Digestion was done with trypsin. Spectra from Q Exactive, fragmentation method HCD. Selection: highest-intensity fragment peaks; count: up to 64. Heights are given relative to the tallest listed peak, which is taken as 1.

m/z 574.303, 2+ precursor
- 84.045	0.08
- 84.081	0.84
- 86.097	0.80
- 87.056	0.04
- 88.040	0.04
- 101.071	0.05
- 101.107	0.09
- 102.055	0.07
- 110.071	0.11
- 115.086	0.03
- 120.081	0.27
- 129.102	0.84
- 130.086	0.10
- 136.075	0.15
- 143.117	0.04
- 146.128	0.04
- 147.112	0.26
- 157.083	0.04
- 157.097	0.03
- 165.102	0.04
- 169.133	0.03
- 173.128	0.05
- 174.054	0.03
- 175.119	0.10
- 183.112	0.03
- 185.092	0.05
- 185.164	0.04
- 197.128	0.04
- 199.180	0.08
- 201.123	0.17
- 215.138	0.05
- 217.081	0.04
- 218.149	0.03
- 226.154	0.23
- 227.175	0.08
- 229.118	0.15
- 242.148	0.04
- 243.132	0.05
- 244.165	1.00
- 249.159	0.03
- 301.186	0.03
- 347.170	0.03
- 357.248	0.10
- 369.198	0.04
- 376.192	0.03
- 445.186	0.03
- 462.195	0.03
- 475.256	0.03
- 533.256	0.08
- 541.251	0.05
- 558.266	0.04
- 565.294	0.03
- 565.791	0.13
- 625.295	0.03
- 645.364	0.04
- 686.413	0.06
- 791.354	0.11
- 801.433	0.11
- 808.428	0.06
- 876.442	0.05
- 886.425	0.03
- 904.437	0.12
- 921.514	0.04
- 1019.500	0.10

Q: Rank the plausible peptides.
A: KW[Dioxidation]DLSELPK (prob. 90%)

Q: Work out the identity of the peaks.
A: 84.045 imm. E-H2O; 84.081 imm. K-NH3; 86.097 imm. L/I; 88.040 imm. D; 101.107 a1; 102.055 imm. E; 129.102 y1-H2O; 130.086 y1-NH3; 147.112 y1; 173.128 int. LS-CO; 183.112 int. LS-H2O; 201.123 int. LS; 215.138 int. EL-CO; 217.081 int. SE; 226.154 y2-H2O; 229.118 int. DL; 243.132 int. EL; 244.165 y2; 347.170 b2; 357.248 y3; 462.195 b3; 565.294 parent-H2O++; 565.791 parent-NH3++; 686.413 y6; 791.354 b6; 801.433 y7; 876.442 a7; 886.425 b7-H2O; 904.437 b7; 1019.500 y8

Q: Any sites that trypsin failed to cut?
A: 1, located after K1.

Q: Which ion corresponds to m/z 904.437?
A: Assignment for m/z 904.437: b7, i.e. the first 7 residues (KWDLSEL), charge 1+.